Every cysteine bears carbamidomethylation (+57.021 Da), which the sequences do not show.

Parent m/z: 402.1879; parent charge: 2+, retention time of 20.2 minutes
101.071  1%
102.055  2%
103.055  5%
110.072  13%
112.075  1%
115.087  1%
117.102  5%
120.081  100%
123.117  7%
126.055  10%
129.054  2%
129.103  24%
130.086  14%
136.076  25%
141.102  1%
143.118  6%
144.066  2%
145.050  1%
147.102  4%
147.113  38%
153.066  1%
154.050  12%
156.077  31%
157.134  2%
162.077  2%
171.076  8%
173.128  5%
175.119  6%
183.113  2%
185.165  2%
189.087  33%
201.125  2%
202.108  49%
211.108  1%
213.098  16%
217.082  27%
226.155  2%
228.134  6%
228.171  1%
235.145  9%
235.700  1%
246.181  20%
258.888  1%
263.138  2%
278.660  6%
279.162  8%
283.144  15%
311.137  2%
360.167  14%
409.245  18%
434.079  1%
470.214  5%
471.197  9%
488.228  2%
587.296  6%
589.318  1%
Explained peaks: 101.071: immonium Q | 102.055: immonium E | 110.072: immonium H | 120.081: immonium F | 156.077: y1 | 189.087: a2 | 213.098: y2 | 217.082: b2 | 228.134: int(VQ) | 360.167: y3 | 470.214: y4-H2O | 471.197: y4-NH3 | 488.228: y4 | 587.296: y5
Shortlist:
#1 SEVQFGH | 98%
Elemental formula: C35H50N10O12
Calculated mass: 802.3610 Da
Precursor mass error: +0.3 ppm
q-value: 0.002
Stretches of unproven order: S1-E2

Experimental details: The biological source of the sample is Oryza sativa. Conditions of this sample: material: etiolated seedlings; treatment: ethylene; dose: 10 μL/L; time: 8 h ethylene, 2-day-old seedlings; extract: GFP-Trap immunoprecipitation. Proteins were digested with trypsin. The instrument used was Q Exactive.